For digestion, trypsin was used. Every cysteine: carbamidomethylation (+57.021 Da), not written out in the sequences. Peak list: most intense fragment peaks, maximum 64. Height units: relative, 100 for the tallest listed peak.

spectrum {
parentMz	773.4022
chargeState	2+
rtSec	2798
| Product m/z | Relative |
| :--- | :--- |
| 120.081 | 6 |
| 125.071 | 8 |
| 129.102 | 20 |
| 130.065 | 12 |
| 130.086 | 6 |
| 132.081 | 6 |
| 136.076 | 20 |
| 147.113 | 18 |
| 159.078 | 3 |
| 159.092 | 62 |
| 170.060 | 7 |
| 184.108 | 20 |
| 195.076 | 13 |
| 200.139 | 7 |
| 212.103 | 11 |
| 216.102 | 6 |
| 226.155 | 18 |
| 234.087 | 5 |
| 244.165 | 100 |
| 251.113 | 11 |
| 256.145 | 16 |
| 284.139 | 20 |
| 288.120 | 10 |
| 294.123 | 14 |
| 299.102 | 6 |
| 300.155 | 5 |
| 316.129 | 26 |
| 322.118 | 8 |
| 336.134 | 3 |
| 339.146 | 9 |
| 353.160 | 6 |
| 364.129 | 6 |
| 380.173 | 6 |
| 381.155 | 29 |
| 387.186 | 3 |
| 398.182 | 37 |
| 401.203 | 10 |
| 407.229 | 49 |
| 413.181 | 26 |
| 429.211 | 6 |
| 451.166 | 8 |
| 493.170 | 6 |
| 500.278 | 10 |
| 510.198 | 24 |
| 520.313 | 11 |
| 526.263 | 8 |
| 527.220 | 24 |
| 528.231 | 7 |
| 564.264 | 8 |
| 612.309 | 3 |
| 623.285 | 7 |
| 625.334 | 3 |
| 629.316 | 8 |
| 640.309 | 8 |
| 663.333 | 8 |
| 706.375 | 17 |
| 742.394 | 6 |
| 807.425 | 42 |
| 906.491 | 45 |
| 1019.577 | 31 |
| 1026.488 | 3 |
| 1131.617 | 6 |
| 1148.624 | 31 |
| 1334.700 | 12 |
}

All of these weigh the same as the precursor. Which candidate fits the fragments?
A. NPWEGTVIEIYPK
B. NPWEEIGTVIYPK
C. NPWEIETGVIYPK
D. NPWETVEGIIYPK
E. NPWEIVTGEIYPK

Candidate E. For the b and y ions, the match counts are 11 for A, 11 for B, 13 for C, 11 for D and 15 for E.

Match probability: 99%
Identified fragments: {"244.165": "y2", "159.092": "Imm-W", "407.229": "y3", "906.491": "y8", "807.425": "y7", "398.182": "b3", "1148.624": "y10", "1019.577": "y9", "381.155": "b3-NH3", "413.181": "int. PWE", "316.129": "int. WE", "527.220": "b4", "510.198": "b4-NH3", "184.108": "a2", "284.139": "int. PW", "129.102": "y1-H2O", "136.076": "Imm-Y", "147.113": "y1", "226.155": "y2-H2O", "706.375": "y6", "256.145": "int. PW-CO", "195.076": "b2-NH3", "1334.700": "y11", "212.103": "b2", "520.313": "y4", "288.120": "int. TGE", "401.203": "int. TGEI", "640.309": "b5", "526.263": "int. PWEI", "623.285": "b5-NH3", "528.231": "b4 isotope", "130.086": "y1-NH3", "429.211": "int. WEI", "380.173": "b3-H2O", "300.155": "int. GEI", "387.186": "int. VTGE", "612.309": "a5", "159.078": "int. TG", "625.334": "int. PWEIV", "1026.488": "b9"}